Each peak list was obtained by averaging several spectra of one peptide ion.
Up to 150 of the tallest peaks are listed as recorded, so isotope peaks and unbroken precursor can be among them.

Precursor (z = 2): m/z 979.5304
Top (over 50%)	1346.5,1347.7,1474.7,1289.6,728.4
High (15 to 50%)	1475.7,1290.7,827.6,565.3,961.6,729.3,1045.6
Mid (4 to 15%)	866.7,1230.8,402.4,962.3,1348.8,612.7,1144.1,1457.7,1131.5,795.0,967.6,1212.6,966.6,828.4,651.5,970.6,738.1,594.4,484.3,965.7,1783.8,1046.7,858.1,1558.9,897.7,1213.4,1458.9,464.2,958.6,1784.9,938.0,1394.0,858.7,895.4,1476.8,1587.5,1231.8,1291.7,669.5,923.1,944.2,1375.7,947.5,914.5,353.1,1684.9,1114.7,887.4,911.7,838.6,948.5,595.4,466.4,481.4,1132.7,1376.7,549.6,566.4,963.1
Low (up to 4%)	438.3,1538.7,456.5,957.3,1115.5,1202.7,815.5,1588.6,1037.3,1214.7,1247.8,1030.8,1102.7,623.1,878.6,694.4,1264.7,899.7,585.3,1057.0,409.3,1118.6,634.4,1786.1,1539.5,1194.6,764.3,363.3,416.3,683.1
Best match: ILGSIQGPFAFVYYQVR (prob. 99%)
Theoretical neutral mass: 1957.0462 Da
Matched intensity: 68%
Cleavages seen: 10 of 16
From protein: Asparagine synthetase domain-containing protein C4F6.11c (SPBC4F6.11c, O74397)
Position in protein: 120-136
Order not fixed by the main ion series: G3-I5, P8-F9, A10-F11, V16-R17
Fragment matches: 353.1 -> b4-H2O | 402.4 -> y3 | 466.4 -> b5-H2O | 484.3 -> b5 | 565.3 -> y4 | 566.4 -> y4 13C | 594.4 -> b6-H2O | 651.5 -> b7-H2O | 669.5 -> b7 | 728.4 -> y5 | 729.3 -> y5 13C | 827.6 -> y6 | 828.4 -> y6 13C | 866.7 -> y15^2 | 966.6 -> b10-H2O | 967.6 -> b10-NH3 | 1045.6 -> y8 | 1046.7 -> y8 13C | 1114.7 -> b11-NH3 | 1115.5 -> b11-NH3 13C | 1131.5 -> b11 | 1132.7 -> b11 13C | 1212.6 -> b12-H2O | 1213.4 -> b12-H2O 13C | 1230.8 -> b12 | 1231.8 -> b12 13C | 1289.6 -> y10 | 1290.7 -> y10 13C | 1346.5 -> y11 | 1347.7 -> y11 13C | 1375.7 -> b13-H2O | 1457.7 -> y12-NH3 | 1474.7 -> y12 | 1475.7 -> y12 13C | 1684.9 -> b15

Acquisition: Species: Schizosaccharomyces pombe. Tandem mass spectra were obtained by CID. Fragments were measured at unit resolution, so match them within 0.5 m/z.